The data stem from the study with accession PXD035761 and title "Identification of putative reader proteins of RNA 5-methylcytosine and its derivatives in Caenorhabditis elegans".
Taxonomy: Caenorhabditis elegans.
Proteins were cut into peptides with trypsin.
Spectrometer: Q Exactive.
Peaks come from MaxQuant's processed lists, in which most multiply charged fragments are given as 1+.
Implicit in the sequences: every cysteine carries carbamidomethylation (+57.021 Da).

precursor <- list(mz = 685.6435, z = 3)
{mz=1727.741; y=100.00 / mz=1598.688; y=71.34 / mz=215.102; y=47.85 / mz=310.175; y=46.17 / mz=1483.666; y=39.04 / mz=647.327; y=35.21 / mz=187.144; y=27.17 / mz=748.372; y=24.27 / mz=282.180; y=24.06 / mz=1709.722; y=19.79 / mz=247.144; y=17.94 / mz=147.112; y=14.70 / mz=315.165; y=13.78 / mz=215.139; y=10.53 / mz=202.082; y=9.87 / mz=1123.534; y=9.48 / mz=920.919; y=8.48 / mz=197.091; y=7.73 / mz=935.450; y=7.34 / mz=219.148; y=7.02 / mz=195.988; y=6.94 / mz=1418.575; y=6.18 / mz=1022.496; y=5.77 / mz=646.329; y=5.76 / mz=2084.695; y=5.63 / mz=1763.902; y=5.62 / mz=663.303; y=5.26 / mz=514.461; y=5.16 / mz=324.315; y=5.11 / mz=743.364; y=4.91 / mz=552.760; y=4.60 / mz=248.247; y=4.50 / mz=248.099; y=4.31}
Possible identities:
1. [+42.0106]-ATLEDGTSEDRVANDEYK - 90%
Precursor error: +0.5 ppm | Matched intensity: 65% | Bonds covered: 7 of 17 | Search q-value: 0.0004 | Observed mass: 2053.909 Da | Residues the ladder does not order: A1-T2, G6-T7, S8-E16
Matched peaks:
147.112  y1
187.144  TL-CO internal
197.091  b2-H2O
215.102  b2
215.139  TL internal
310.175  y2
663.303  y11^2
920.919  y16^2
1483.666  y13
1598.688  y14
1709.722  y15-H2O
1727.741  y15